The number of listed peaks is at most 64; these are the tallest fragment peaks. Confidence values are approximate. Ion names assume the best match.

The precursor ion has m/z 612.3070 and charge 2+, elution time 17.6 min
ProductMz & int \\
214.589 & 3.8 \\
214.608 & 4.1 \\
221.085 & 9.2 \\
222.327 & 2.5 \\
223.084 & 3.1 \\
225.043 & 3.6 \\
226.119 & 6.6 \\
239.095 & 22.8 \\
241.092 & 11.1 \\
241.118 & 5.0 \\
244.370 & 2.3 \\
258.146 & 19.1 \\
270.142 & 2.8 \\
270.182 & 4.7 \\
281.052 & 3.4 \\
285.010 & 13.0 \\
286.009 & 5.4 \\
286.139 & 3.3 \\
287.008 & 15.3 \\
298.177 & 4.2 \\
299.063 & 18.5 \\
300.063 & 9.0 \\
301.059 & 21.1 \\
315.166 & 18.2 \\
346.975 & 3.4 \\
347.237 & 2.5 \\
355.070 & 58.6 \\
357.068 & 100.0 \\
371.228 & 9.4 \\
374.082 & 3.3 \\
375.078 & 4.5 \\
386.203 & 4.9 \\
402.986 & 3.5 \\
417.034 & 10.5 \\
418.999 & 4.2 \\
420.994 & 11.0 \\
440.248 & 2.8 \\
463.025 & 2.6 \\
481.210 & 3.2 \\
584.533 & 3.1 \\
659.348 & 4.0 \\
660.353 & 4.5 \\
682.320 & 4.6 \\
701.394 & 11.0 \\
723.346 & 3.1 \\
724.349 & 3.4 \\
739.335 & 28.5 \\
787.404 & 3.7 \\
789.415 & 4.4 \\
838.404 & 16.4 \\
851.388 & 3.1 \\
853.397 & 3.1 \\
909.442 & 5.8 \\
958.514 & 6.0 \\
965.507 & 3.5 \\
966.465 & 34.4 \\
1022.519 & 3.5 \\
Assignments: y6 682.320, y7 739.335, y8 838.404, y9 909.442, y10 966.465, b2 258.146, b3 315.166, b4 386.203, b2-NH3 241.118
Rank 1: GK[+72.0211]GAVGAYGSER (tentative)

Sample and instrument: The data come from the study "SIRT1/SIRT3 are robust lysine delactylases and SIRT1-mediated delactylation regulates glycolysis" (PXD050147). The sample material stems from Homo sapiens. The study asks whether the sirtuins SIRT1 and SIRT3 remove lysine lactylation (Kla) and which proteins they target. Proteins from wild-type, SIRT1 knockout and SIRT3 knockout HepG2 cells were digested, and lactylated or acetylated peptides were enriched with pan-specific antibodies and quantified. Sample details: strain: HepG2; material: cells; health: hepatoblastoma; genotype: SIRT1 knockout; extract: lysine lactylation peptide enrichment (pan anti-Kla). Digested with trypsin. The measurements used Q Exactive HF as the mass spectrometer and HCD for fragmentation.